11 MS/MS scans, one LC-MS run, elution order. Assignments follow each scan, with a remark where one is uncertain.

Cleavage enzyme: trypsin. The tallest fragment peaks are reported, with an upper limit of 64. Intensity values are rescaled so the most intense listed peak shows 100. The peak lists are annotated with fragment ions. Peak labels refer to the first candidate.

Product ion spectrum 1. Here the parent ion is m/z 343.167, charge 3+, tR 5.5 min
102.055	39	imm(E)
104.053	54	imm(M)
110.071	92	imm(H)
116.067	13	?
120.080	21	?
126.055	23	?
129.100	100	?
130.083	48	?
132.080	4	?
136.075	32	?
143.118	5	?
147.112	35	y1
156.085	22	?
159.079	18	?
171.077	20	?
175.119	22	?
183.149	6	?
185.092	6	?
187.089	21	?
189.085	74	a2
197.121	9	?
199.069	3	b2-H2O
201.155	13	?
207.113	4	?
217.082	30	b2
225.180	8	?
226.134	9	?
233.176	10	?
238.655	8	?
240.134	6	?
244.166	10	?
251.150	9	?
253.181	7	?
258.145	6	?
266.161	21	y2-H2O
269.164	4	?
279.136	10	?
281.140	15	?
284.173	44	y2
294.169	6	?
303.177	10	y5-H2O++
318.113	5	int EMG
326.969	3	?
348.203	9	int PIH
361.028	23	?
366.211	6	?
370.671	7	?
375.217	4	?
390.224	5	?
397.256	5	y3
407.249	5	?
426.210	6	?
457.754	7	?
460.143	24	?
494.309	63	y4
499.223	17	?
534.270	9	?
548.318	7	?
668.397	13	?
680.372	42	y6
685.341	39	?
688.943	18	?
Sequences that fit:
1. SEMGEPIHK (95%)
Calculated monoisotopic mass: 1026.4804 Da
Precursor neutral mass: 1026.479 Da

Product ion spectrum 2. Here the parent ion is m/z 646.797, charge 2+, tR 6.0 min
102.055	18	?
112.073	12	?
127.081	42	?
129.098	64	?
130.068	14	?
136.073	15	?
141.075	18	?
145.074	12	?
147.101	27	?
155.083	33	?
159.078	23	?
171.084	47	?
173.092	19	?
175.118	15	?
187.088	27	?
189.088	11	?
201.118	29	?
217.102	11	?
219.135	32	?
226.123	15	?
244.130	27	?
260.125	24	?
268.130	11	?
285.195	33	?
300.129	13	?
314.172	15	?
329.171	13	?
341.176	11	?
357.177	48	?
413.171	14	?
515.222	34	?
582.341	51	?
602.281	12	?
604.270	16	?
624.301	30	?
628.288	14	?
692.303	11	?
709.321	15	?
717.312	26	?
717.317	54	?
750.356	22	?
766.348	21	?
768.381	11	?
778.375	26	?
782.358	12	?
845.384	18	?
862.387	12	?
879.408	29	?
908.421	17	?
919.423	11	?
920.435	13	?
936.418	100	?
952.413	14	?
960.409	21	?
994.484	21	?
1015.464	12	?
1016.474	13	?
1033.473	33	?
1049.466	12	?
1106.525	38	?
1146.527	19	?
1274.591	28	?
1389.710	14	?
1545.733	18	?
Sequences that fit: not identified
Precursor neutral mass: 1291.579 Da

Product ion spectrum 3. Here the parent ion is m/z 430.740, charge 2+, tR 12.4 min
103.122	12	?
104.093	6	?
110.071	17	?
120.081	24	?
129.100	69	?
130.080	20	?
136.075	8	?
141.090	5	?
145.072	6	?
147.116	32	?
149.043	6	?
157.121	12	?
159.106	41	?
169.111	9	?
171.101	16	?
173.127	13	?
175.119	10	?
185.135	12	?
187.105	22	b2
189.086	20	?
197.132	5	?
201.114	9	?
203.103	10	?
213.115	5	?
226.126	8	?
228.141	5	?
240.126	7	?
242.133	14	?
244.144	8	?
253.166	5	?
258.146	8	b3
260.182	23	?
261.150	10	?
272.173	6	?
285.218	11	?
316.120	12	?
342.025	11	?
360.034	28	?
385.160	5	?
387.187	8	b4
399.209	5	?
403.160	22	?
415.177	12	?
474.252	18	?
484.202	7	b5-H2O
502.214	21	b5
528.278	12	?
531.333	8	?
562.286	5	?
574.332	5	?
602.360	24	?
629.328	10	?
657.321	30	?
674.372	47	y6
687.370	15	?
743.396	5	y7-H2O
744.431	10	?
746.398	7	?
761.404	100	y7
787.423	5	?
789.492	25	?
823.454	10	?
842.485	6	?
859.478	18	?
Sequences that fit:
1. VSAEDVIK (90%)
Calculated monoisotopic mass: 859.4651 Da
Precursor neutral mass: 859.465 Da

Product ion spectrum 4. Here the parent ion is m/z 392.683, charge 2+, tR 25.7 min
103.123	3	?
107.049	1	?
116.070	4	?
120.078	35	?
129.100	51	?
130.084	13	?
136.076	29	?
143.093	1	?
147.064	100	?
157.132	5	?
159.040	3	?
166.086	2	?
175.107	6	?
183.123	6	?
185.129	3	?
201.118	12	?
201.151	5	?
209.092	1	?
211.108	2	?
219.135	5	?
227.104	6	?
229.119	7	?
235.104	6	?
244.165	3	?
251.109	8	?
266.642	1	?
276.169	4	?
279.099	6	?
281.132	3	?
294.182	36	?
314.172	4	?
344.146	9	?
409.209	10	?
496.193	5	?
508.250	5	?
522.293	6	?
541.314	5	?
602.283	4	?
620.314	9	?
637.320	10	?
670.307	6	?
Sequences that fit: no reliable match
Precursor neutral mass: 783.351 Da

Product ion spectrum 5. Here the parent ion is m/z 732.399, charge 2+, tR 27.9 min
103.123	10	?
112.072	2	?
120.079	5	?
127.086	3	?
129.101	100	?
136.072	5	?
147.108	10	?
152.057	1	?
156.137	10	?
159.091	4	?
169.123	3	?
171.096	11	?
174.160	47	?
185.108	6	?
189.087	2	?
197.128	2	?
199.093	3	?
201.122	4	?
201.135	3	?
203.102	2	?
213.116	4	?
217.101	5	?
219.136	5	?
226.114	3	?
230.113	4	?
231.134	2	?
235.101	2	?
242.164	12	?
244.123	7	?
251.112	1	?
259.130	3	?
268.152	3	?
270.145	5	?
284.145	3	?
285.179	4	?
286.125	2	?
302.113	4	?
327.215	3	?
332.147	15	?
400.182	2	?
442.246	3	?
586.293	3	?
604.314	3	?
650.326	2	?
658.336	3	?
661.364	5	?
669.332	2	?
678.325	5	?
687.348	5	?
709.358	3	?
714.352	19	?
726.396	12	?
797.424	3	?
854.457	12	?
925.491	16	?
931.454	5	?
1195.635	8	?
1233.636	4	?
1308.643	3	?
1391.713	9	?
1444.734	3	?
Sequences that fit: no reliable match
Precursor neutral mass: 1462.783 Da

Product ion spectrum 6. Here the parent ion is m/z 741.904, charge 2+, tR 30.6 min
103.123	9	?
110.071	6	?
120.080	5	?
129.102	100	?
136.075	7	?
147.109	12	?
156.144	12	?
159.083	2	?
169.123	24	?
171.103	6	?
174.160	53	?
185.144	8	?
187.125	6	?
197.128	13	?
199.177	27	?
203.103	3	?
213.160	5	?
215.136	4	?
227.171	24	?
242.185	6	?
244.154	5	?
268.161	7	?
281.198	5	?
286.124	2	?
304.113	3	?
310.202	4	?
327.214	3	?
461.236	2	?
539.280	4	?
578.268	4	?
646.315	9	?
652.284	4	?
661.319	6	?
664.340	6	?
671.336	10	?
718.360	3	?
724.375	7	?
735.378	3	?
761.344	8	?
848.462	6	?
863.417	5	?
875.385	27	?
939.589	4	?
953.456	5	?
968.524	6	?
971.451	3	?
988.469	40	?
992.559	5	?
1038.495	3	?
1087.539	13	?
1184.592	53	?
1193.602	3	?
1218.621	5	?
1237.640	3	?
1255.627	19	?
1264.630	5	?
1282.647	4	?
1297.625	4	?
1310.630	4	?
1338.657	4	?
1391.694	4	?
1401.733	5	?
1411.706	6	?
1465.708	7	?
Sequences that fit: no reliable match
Precursor neutral mass: 1481.793 Da
Some peaks fit a peptide that may have been co-isolated: LIAPVLNDANANEK (2+), giving y4 461.236, y6 646.315, y7 761.344, y8 875.385, y9 988.469, y10 1087.539, y11 1184.592, y12 1255.627

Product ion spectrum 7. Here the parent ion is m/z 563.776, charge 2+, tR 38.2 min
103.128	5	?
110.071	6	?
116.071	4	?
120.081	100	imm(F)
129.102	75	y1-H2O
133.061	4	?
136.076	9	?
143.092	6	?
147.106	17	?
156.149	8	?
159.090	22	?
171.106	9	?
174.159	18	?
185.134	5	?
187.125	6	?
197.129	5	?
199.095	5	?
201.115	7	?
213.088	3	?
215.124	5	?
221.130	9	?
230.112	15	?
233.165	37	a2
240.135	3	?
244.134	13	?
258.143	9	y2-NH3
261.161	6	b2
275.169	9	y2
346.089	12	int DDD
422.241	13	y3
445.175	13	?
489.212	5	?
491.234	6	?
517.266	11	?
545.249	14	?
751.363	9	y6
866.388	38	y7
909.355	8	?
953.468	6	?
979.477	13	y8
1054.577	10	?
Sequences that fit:
1. FLDDDVFQK (85%)
2. anything else (15%)
Calculated monoisotopic mass: 1125.5342 Da
Precursor neutral mass: 1125.537 Da

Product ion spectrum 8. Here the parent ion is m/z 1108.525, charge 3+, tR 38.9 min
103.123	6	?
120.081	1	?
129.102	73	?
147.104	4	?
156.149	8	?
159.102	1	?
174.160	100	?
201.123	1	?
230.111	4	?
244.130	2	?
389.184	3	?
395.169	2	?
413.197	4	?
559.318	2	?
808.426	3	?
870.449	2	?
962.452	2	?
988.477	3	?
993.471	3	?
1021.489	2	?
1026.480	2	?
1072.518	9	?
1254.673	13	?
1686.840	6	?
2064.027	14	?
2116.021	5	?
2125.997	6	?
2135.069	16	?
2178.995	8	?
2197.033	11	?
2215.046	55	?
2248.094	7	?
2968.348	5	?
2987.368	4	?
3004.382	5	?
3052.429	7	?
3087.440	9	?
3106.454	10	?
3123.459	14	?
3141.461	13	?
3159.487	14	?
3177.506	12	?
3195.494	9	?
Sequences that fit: unidentified
Precursor neutral mass: 3322.553 Da

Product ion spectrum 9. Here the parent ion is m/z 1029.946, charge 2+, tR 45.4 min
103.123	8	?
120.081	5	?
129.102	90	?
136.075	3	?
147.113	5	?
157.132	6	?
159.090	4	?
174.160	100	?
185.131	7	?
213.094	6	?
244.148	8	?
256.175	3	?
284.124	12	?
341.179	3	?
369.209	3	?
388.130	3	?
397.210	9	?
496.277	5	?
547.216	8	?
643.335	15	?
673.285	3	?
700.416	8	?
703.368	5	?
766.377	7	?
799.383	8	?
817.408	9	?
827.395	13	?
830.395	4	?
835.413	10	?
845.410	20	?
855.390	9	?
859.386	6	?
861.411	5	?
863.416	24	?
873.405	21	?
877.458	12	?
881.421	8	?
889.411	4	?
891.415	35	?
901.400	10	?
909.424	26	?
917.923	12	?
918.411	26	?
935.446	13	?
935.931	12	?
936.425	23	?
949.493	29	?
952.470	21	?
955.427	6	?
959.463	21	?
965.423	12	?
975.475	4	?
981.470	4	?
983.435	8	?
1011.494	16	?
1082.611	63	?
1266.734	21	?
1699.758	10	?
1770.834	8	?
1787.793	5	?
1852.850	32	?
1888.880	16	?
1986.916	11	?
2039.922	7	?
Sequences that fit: no peptide assigned
Precursor neutral mass: 2057.877 Da

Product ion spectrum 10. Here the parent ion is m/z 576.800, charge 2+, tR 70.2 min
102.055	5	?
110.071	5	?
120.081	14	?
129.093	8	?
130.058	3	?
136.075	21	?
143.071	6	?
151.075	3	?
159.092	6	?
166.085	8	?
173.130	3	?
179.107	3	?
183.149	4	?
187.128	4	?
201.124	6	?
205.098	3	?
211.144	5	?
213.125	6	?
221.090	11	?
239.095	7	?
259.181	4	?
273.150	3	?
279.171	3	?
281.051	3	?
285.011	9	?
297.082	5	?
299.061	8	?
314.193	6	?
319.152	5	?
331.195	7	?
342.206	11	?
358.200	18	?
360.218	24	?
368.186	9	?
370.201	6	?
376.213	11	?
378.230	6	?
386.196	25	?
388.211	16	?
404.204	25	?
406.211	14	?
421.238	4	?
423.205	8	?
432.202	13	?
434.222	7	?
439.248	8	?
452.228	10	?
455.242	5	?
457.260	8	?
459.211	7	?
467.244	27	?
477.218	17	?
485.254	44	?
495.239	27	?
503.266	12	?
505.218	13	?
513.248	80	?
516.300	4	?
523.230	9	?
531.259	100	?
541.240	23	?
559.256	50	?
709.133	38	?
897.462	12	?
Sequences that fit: not identified
Precursor neutral mass: 1151.585 Da

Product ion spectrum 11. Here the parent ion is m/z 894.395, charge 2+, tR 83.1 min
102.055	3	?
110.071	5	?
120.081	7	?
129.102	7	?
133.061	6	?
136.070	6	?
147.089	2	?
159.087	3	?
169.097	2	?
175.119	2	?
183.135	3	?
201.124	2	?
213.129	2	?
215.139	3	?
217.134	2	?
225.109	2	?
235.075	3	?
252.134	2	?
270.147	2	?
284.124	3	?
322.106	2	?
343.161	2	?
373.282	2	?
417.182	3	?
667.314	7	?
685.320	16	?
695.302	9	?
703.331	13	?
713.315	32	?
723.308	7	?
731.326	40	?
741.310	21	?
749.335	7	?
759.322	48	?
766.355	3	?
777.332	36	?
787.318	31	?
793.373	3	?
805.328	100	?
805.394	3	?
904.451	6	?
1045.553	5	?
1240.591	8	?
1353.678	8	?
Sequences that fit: no reliable match
Precursor neutral mass: 1786.775 Da